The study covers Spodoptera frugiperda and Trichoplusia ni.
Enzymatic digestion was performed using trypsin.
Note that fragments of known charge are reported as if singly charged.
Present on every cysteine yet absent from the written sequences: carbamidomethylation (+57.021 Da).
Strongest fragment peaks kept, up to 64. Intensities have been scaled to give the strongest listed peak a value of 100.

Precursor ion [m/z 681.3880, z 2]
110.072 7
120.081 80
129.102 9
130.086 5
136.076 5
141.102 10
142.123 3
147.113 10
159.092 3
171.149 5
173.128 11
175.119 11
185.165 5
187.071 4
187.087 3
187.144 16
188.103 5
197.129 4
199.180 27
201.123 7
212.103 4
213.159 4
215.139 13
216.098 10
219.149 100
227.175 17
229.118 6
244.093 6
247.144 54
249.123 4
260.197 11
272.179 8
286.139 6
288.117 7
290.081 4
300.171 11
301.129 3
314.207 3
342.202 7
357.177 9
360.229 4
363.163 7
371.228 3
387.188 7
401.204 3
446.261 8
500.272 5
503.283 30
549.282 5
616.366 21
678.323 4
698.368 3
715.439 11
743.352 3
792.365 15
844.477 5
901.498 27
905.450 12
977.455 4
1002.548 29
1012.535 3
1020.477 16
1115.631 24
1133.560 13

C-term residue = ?
K (lysine).

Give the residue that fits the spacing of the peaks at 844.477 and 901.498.
The separation is 57.021, consistent with glycine (G) at residue mass 57.021.

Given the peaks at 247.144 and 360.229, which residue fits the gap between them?
Here the gap is 113.085, a match for leucine or isoleucine (L/I) with its residue mass of 113.084.

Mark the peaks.
imm(F) (120.081), y1-H2O (129.102), y1-NH3 (130.086), y1 (147.113), int VL-CO (185.165), int GE (187.071), int LT-CO (187.144), int LT-H2O (197.129), int EV-CO (201.123), int VL (213.159), int LT (215.139), a2 (219.149), int EV (229.118), int GGE (244.093), b2 (247.144), y2 (260.197), int GEV (286.139), int TGE (288.117), y6-NH3^2+ (300.171), int VLT (314.207), int EVI (342.202), int IGGE (357.177), b3 (360.229), y3-H2O (371.228), int TGEV (387.188), int LTGE (401.204), y4 (446.261), y5 (503.283), y6 (616.366), y7 (715.439), y8 (844.477), y9 (901.498), y10 (1002.548), y11 (1115.631)

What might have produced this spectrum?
{"FVLTGEVIGGELK": 0.99}

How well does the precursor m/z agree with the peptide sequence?
We calculate m/z 681.3874, so the error is +0.9 ppm.

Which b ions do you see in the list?
b2 and b3.

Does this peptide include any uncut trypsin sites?
The peptide contains none.

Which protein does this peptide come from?
SFRICE_001660 (SFRICE_001660, A0A2H1VIR8, Spodoptera frugiperda), residues 134 to 146 (other genes whose proteins hold it: 1).